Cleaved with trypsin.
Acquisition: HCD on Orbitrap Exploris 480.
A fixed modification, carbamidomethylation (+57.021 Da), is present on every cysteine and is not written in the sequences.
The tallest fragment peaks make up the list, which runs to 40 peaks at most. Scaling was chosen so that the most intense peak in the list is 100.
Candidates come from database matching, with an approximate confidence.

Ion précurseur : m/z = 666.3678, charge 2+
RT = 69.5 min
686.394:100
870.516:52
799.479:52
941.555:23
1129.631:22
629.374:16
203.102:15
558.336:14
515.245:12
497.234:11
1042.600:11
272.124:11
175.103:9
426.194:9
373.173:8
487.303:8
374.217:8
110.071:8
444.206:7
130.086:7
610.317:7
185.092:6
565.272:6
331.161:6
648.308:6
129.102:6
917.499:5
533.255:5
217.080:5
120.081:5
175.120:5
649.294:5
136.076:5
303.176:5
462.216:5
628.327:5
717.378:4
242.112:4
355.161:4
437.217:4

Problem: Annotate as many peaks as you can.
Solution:
y1 +R	175.120
y2 +Q	303.176
y3 +A	374.217
y4 +L	487.303
y5 +A	558.336
y6 +A	629.374
y7 +G	686.394
y8 +L	799.479
y9 +A	870.516
y10 +A	941.555
y11 +T	1042.600
y12 +S	1129.631
b2 +TT	203.102
b5 +STA	462.216
b6 +A	533.255
b2-H2O	185.092
b3-H2O	272.124
b4-H2O	373.173
b5-H2O	444.206
b6-H2O	515.245
b7-H2O	628.327
int(STAA)	331.161

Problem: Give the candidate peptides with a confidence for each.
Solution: TTSTAALGAALAQR
Conf.: 99%
Runners-up: none close

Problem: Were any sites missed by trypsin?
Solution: Count: 0.